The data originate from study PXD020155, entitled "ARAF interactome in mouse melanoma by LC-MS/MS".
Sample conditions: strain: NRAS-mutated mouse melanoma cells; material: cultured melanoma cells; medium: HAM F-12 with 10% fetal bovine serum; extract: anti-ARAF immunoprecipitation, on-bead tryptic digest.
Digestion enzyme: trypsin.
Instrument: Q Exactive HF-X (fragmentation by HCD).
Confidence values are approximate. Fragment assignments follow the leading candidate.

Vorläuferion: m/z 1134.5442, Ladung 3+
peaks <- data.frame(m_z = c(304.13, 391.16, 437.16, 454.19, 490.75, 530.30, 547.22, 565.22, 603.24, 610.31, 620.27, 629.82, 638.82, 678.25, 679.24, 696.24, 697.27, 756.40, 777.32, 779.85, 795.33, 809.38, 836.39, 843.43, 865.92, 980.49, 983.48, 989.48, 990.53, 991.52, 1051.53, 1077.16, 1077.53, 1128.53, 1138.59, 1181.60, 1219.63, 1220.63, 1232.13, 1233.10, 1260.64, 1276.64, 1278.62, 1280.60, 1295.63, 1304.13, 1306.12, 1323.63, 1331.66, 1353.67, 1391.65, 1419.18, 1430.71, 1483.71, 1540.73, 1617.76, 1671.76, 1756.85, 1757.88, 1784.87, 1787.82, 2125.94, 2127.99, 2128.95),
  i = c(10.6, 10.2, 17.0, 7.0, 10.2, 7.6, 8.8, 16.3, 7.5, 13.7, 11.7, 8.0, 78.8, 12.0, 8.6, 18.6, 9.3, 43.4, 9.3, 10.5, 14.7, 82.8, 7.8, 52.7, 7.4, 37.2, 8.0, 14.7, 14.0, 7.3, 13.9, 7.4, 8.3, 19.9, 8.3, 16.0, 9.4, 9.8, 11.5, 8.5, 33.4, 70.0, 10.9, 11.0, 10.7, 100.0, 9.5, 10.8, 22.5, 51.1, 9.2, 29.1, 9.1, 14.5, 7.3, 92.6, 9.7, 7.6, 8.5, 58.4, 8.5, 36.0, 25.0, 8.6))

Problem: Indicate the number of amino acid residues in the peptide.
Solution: It has 31 residues.

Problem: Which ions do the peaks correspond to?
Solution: 1304.13 y24^2, 1617.76 y15, 809.38 y15^2, 638.82 y12^2, 1276.64 y12, 1784.87 b16, 843.43 y7, 1353.67 y25^2, 756.40 y6, 980.49 y8, 1260.64 y23^2, 1419.18 y26^2, 1128.53 p-H2O^3, 437.16 b4, 565.22 b5, 1181.60 y21^2, 795.33 b7, 1051.53 y9, 610.31 y11^2, 678.25 b6-H2O, 1232.13 y22^2, 1323.63 b25^2, 1295.63 y24-NH3^2, 304.13 b3-H2O, 779.85 b14^2, 391.16 int(FDQ), 490.75 y8^2, 1220.63 y11 isotope, 1671.76 b15, 1219.63 y11, 777.32 b7-H2O, 1391.65 y13, 547.22 b5-H2O, 679.24 b6-NH3, 629.82 y12-H2O^2, 836.39 b15^2, 530.30 y4, 865.92 y16^2, 991.52 y18-H2O^2, 1540.73 y28^2

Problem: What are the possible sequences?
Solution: SSFDQMVSGTSFQRLIPEDGPAAHSPEQVQR
Reliability: confident

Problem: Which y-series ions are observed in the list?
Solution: y4, y6, y7, y8, y9, y11, y12, y13, y15, y16, y21, y22, y23, y24, y25, y26 and y28.

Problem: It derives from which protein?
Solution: 2-oxoglutarate dehydrogenase-like, mitochondrial (Ogdhl, E9Q7L0), residues 875 to 905.

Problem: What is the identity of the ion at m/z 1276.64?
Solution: The peak at m/z 1276.64 is assigned to y12, which represents the last 12 residues (GPAAHSPEQVQR), charge 1+.